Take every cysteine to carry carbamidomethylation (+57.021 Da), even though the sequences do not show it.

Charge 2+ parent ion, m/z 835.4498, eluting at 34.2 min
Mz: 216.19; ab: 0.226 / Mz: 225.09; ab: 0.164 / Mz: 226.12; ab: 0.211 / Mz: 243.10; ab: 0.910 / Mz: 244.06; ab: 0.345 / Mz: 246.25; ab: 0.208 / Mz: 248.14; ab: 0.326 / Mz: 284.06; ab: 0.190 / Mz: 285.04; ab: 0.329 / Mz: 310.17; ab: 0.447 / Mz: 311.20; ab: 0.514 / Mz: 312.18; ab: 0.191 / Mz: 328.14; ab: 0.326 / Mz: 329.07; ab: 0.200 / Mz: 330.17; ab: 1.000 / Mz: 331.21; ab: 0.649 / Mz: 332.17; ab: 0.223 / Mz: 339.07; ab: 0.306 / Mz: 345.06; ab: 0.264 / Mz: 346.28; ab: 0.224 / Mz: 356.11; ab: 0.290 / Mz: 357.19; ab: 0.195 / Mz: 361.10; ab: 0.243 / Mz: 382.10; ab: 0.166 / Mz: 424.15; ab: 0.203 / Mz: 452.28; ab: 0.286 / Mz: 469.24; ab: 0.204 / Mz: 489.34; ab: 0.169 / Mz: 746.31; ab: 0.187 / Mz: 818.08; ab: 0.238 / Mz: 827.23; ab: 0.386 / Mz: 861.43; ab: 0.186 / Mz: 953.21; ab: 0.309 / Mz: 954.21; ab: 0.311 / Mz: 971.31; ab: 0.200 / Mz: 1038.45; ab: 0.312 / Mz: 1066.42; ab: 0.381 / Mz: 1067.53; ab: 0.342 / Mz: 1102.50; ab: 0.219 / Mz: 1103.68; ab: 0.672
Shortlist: {"ANGILVNQNSGIQDVK": "very strong"}
Elemental formula: C70H120N22O25; Calculated monoisotopic mass: 1668.8795 Da; Precursor mass error: +3.3 ppm; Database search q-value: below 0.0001; Source protein: Putative aliphatic sulfonates-binding protein (ssuA, P40400); Protein positions: 116-131; Species: Bacillus subtilis
Peak identities:
225.09  b3-H2O
226.12  b3-NH3
243.10  b3
246.25  y2
328.14  a4
339.07  b4-NH3
356.11  b4
361.10  y3
452.28  b5-NH3
469.24  b5
489.34  y4
746.31  y7
827.23  parent-NH3^2
1102.50  y10

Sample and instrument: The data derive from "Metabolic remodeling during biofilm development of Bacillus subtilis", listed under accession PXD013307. Species of origin: Bacillus subtilis subsp. subtilis NCIB 3610 = ATCC 6051 = DSM 10. Sample conditions: strain: NCIB 3610; material: pellicle biofilm cells; time: 28 h. Proteins were digested with trypsin. Fragmentation mode: HCD. The fragment scans are low resolution (about ±0.5 m/z).